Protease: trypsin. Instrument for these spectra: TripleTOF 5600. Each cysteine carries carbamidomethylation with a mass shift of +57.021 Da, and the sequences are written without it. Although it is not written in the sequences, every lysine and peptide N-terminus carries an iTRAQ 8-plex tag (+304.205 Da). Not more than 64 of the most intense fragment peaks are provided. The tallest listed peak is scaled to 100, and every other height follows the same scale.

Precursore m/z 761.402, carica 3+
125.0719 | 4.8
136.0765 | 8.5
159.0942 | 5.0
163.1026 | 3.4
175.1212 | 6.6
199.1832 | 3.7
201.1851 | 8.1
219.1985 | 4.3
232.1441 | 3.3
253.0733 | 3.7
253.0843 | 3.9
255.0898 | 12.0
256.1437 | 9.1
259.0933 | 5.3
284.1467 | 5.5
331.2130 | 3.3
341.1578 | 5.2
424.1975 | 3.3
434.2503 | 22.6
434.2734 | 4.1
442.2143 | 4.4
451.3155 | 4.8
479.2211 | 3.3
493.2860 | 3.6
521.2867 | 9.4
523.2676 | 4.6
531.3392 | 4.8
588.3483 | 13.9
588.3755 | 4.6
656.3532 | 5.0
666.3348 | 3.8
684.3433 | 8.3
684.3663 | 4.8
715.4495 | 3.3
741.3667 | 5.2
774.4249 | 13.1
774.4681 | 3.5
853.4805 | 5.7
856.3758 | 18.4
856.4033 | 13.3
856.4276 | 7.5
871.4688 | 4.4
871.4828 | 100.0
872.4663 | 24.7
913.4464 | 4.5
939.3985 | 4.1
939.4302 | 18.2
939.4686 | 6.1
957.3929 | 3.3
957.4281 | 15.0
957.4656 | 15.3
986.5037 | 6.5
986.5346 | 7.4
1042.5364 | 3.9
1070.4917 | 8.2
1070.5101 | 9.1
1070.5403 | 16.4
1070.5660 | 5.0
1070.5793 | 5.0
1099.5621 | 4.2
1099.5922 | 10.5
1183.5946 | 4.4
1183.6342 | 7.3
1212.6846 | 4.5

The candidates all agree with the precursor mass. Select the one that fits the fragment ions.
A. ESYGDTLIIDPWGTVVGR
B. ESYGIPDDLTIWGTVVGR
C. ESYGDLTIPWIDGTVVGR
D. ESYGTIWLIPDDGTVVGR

Answer: A (ESYGDTLIIDPWGTVVGR).

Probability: 0.99
Assigned peaks: 136.0765 (immonium Y), 159.0942 (immonium W), 175.1212 (y1), 232.1441 (y2), 331.2130 (y3), 434.2503 (b1), 493.2860 (a2), 521.2867 (b2), 588.3483 (y6), 656.3532 (a3), 666.3348 (b3-H2O), 684.3433 (b3), 741.3667 (b4), 774.4249 (y7), 853.4805 (y8-H2O), 856.4033 (b5), 871.4828 (y8), 872.4663 (y16-H2O²⁺), 939.4302 (b6-H2O), 957.4281 (b6), 986.5037 (y9), 1042.5364 (a7), 1070.5403 (b7), 1099.5922 (y10), 1183.6342 (b8), 1212.6846 (y11)